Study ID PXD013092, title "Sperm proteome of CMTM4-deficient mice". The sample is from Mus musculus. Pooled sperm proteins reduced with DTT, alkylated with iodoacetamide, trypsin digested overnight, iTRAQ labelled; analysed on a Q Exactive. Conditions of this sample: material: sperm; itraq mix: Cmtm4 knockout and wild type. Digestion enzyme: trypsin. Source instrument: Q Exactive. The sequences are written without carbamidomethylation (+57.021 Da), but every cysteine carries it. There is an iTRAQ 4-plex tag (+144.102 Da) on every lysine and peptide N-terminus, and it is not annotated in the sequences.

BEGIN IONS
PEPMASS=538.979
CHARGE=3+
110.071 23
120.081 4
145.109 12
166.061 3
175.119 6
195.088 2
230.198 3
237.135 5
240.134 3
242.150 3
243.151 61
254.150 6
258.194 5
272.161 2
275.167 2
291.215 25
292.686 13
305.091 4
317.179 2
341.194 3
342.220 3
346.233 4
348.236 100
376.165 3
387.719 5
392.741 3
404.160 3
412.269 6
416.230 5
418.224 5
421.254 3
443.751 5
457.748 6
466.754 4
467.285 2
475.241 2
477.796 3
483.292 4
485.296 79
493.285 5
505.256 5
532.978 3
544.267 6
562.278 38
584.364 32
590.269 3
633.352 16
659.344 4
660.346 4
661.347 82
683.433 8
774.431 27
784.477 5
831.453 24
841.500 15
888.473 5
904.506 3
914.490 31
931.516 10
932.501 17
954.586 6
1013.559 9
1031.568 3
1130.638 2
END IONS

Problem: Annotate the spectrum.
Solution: 110.071 -> imm H | 145.109 -> intact tag | 195.088 -> internal HG | 230.198 -> a1 | 237.135 -> internal VH | 243.151 -> y3²⁺ | 254.150 -> internal LGT-H2O | 258.194 -> b1 | 272.161 -> internal LGT | 291.215 -> y1 | 292.686 -> y4²⁺ | 305.091 -> internal CSG | 342.220 -> y5²⁺ | 348.236 -> y2 | 392.741 -> y6²⁺ | 404.160 -> internal CSGV | 418.224 -> b2 | 421.254 -> y7²⁺ | 467.285 -> y3-H2O | 477.796 -> y8²⁺ | 485.296 -> y3 | 505.256 -> b3 | 532.978 -> precursor-H2O³⁺ | 544.267 -> b4-H2O | 562.278 -> b4 | 584.364 -> y4 | 633.352 -> a5 | 661.347 -> b5 | 683.433 -> y5 | 774.431 -> b6 | 784.477 -> y6 | 831.453 -> b7 | 841.500 -> y7 | 904.506 -> a8 | 914.490 -> b8-H2O | 932.501 -> b8 | 954.586 -> y8 | 1013.559 -> b9-H2O | 1031.568 -> b9 | 1130.638 -> b10

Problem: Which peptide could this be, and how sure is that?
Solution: LCSGVLGTVVHGK (prob. 99%)

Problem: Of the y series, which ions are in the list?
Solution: y1, y2, y3, y4, y5, y6, y7 and y8.

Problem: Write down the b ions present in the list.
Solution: b1, b2, b3, b4, b5, b6, b7, b8, b9 and b10.

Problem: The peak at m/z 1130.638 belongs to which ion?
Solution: That peak, m/z 1130.638, is b10: the first 10 residues (LCSGVLGTVV), charge 1+.

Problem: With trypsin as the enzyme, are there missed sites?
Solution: It has none.